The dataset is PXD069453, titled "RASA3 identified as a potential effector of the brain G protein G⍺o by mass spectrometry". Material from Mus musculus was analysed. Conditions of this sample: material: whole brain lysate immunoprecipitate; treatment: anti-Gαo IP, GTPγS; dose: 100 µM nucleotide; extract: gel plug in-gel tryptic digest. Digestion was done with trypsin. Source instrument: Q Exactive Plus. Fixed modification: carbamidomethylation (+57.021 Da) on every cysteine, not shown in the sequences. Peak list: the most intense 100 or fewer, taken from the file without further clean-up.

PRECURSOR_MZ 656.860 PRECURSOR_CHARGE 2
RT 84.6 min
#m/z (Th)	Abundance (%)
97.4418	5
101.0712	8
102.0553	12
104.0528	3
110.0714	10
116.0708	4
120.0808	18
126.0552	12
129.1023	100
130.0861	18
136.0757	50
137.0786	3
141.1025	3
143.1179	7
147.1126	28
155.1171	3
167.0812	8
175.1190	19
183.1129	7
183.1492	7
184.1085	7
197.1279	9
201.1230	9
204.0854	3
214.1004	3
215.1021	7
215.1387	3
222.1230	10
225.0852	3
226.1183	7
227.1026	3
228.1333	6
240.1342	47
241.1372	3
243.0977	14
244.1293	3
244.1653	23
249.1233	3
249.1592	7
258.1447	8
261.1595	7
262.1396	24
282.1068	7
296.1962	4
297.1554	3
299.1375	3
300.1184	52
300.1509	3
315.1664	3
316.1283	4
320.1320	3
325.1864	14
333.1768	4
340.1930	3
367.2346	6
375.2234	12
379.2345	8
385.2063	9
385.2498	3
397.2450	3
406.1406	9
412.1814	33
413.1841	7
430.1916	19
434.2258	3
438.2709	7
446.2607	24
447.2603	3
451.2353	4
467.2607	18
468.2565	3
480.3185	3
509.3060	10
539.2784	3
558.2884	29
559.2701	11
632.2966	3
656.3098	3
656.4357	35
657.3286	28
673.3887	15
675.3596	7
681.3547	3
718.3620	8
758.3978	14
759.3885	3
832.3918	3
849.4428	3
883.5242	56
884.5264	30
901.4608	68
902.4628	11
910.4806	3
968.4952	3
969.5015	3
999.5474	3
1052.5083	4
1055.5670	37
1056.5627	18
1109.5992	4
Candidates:
#1 EKGDPLNIAIDK	near certain
Modifications: none; Calculated mass: 1311.7034 Da; Matched intensity: 44%; Bond coverage: 8 of 11; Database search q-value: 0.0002; Species: Mus musculus; Neutral mass: 1311.705 Da; Stretches of unproven order: E1-K2, P5-L6, N7-I8
Identified fragments:
129.1023 y1-H2O
883.5242 y8
240.1342 b2-H2O
1055.5670 y10
412.1814 b4-H2O
884.5264 y8 isotope
147.1126 y1
262.1396 y2
446.2607 y4
430.1916 b4
1056.5627 y10 isotope
130.0861 y1-NH3
673.3887 y6
325.1864 PLN internal
375.2234 y3
102.0553 a1
509.3060 PLNIA internal
258.1447 b2
413.1841 b4-H2O isotope
438.2709 PLNI internal
447.2603 y4 isotope
244.1293 y2-H2O
315.1664 b3
241.1372 b2-H2O isotope
849.4428 b8-H2O
297.1554 b3-H2O